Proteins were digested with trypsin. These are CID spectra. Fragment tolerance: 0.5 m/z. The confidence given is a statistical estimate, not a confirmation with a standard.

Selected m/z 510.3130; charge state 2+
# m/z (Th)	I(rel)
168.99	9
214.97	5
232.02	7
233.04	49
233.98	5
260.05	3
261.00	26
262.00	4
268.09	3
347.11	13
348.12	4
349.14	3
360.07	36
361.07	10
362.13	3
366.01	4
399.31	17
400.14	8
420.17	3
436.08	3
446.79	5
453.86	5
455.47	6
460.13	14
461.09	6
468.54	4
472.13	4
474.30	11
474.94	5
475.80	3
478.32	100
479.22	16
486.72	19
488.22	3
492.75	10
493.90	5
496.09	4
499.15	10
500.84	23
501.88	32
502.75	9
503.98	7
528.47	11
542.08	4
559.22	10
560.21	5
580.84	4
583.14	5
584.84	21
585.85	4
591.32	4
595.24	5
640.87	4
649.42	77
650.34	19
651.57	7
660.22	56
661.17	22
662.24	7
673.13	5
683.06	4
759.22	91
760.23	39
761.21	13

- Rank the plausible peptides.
  M[Oxidation]IVTVLSLK (very strong, 99%)

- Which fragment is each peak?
  a2 at 233.04, y2 at 260.05, b2 at 261.00, y3 at 347.11, b3 at 360.07, b3 isotope at 361.07, y4 at 460.13, y5 at 559.22, y6 at 660.22, y6 isotope at 661.17, y7 at 759.22

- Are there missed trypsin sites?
  Zero.